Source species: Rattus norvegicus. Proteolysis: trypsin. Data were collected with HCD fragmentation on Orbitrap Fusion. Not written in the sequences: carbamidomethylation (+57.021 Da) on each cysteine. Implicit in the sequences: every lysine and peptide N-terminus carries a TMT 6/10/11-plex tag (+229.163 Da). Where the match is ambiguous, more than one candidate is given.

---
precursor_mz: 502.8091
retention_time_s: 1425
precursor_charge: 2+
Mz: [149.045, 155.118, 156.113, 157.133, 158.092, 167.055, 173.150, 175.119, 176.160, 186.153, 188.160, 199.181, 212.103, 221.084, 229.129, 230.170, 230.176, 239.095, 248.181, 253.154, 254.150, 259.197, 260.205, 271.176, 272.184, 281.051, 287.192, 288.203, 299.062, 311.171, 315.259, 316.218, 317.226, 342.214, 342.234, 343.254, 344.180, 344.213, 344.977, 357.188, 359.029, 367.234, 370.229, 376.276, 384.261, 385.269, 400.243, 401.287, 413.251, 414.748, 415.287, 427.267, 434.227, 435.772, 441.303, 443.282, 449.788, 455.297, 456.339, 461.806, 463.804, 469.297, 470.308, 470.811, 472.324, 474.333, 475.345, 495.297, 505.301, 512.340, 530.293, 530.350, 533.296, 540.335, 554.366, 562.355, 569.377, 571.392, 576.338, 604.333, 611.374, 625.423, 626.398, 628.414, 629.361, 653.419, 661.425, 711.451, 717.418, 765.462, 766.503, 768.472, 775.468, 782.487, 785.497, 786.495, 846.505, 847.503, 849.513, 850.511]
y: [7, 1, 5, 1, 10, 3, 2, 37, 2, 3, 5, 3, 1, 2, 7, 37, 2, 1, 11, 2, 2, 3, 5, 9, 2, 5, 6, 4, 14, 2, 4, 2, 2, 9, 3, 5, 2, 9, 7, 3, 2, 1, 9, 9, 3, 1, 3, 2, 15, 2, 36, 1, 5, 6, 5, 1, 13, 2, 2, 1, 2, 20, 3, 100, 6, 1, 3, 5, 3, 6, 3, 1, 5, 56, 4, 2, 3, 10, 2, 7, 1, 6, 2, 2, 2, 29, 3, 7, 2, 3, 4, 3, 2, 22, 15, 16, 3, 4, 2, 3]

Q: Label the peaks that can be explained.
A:
- precursor-CH4SO++, 470.811
- b4-CH4SO, 540.335
- y1, 175.119
- tag ion, 230.170
- b5-CH4SO, 653.419
- b3-CH4SO, 469.297
- y1-NH3, 158.092
- y5, 571.392
- b2-CH4SO, 370.229
- y2-NH3, 271.176
- b4, 604.333
- b1, 287.192
- y4, 472.324
- b3, 533.296
- b2, 434.227
- y2, 288.203
- y5-NH3, 554.366
- b6-CH4SO, 766.503
- y3-NH3, 384.261
- a3, 505.301
- a1, 259.197
- b5, 717.418
- y3, 401.287
- y4-NH3, 455.297
- a4, 576.338

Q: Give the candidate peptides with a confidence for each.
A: GM(+15.99)VALLR
Estimated probability: 99%

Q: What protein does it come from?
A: Serine/threonine-protein kinase 32C (Stk32c, D4A3D9), residues 336 to 342.